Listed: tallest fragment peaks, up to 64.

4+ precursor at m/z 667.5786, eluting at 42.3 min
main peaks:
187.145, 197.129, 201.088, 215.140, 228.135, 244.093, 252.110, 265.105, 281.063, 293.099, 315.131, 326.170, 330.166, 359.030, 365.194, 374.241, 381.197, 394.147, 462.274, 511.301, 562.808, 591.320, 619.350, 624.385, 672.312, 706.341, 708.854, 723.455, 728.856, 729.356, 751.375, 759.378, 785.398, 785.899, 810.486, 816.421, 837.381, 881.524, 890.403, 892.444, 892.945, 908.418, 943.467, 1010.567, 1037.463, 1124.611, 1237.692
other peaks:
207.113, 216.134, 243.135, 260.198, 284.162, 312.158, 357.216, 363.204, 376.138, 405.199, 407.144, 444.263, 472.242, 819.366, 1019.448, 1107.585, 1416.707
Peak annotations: 1416.707: y12; 708.854: y12²⁺; 759.378: y13²⁺ +T; 363.204: b3 +FSK; 462.274: b4 +V; 591.320: b5 +E; 706.341: b6 +D; 837.381: b7 +M; 908.418: b8 +A; 1037.463: b9 +E; 444.263: b4-H2O; 819.366: b7-H2O; 890.403: b8-H2O; 1019.448: b9-H2O; 207.113: a2; 315.131: internal NEA; 357.216: internal KVE; 365.194: internal LHN; 472.242: internal KVED
Putative peptide: FSKVEDMAELTC[+47.9847]LNEASVLHNLR, probability 0.30 / anything else, probability 0.70
Precursor neutral mass: 2666.285 Da

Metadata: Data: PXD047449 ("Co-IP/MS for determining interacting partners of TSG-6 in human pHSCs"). Sample organism: Homo sapiens. The sample: material: primary hepatic stellate cells; treatment: vehicle (PBS); time: 1 h; extract: anti-His tag co-immunoprecipitation. enzyme=trypsin. Mass spectrometer Orbitrap Fusion, fragmentation HCD.